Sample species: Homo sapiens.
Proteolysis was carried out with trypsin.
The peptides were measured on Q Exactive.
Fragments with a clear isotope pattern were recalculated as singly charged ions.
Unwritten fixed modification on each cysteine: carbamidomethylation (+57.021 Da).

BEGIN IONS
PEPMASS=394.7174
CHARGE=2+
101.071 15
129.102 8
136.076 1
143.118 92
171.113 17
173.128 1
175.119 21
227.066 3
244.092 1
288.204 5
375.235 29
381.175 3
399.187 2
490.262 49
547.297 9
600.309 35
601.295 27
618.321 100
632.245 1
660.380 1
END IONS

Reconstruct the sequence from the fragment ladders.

Precursor: m/z 394.7174; charge: 2+; neutral mass: 787.420 Da.

y series, read from the C-terminus, starting from water plus a proton (19.018):
y1 175.119: +156.101 = R
y2 288.204: +113.085 = L/I
y3 375.235: +87.031 = S
y4 490.262: +115.027 = D
y5 618.321: +128.059 = Q
Difference between MH+ and the last y ion: 170.11 = maybe A + V, or G + L/I; order not shown

Putting the steps together: <gap 170.11>QDSLR. This is not a full sequence. L stands for leucine or isoleucine, which have the same mass.

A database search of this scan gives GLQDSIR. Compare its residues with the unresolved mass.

Gap 170.11 -> GL (170.106)
Calculated mass 787.419 Da; observed 787.420 Da.

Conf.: near certain, 99%
What each peak is: 101.07 [immonium Q], 143.12 [a2], 171.11 [b2], 175.12 [y1], 244.09 [QD internal], 288.20 [y2], 375.24 [y3], 490.26 [y4], 600.31 [y5-H2O], 601.30 [y5-NH3], 618.32 [y5]